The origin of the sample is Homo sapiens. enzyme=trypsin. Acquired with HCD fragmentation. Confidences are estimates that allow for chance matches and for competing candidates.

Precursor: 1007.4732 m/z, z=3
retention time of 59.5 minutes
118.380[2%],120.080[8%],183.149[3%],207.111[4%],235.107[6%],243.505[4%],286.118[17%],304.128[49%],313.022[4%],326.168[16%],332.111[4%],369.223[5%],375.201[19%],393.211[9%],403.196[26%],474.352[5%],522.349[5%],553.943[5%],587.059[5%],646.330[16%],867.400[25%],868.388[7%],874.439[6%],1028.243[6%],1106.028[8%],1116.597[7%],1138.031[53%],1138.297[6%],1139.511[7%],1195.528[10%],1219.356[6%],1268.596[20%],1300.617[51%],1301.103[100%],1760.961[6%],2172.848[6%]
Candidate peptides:
1. FSSVPLDPMERPM(ox)SQADLELDYNPPR	45%
2. FSSVPLDPM(ox)ERPMSQADLELDYNPPR	45%
Same sequence; the site is what is uncertain.
Source protein: Protein chibby homolog 2 (CBY2, Q8NA61)
Location: 95-120
Species: Homo sapiens
Observed mass: 3019.398 Da
Marked peaks, taking the likeliest candidate: y19++ at 1138.031, y22++ at 1300.617, b3-H2O at 304.128, b4-H2O at 403.196, y5 at 646.330, int. PLD at 326.168, y20++ at 1195.528, imm(F) at 120.080, y19-CH4SO++ at 1106.028, b2 at 235.107, y7 at 874.439, y3 at 369.223, a2 at 207.111